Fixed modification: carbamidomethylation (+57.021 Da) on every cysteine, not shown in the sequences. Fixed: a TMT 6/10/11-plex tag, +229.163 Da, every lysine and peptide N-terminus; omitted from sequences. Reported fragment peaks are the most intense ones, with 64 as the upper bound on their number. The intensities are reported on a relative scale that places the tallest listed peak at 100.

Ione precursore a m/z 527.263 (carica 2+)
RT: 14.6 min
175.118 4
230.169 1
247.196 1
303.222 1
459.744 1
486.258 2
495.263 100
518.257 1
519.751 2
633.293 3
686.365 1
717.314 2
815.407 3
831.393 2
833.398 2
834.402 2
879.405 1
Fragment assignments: 175.118 [y1], 879.405 [b6], 686.365 [b5-CH4SO], 815.407 [b6-CH4SO], 303.222 [a1], 495.263 [parent-CH4SO++], 518.257 [parent-H2O++], 230.169 [tag ion]
Match: TM(+15.99)NASER
ID confidence: 0.60
Observed mass: 1052.511 Da

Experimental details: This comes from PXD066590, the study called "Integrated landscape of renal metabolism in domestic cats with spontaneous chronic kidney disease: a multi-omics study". Sample species: Felis catus. Sample conditions: material: kidney cortex. Protease for the digest: trypsin. Mass spectrometer used: Orbitrap Fusion Lumos.